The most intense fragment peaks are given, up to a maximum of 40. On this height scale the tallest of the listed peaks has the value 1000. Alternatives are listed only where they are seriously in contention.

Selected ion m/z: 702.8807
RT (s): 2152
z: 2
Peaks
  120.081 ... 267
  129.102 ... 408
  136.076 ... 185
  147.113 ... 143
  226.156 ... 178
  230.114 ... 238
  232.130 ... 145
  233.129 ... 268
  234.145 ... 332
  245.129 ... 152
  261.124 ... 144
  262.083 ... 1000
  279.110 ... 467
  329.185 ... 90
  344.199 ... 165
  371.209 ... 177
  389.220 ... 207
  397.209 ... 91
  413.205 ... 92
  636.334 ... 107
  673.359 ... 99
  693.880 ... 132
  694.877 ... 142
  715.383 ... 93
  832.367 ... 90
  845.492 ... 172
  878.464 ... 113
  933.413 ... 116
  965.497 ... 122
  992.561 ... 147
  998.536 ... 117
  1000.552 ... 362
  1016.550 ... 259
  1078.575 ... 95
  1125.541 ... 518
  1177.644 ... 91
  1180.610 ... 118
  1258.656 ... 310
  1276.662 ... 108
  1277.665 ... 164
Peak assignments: no assignments
Possible peptides: unassigned

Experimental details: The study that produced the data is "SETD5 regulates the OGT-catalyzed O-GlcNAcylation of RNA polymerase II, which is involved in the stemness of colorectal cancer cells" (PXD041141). The sample under study is from Homo sapiens. The study asks how SETD5 drives stemness of colorectal cancer cells and whether it mediates OGT-catalyzed O-GlcNAcylation of RNA polymerase II. For mass spectrometry, Flag-tagged SETD5 was expressed in HEK293T cells together with OGT under OGA inhibitor (Thiamet-G) treatment, immunoprecipitated, and gel-digested to map its O-GlcNAcylation sites. Sample conditions: strain: HEK293T; material: cells, anti-FLAG immunoprecipitate (SETD5 gel band); genotype: Flag-SETD5 and OGT overexpression; treatment: Thiamet-G (OGA inhibitor); extract: anti-FLAG immunoprecipitation, in-gel tryptic digest. Proteins were subjected to digestion with trypsin. Spectra were acquired by HCD fragmentation; the instrument was Orbitrap Fusion Lumos.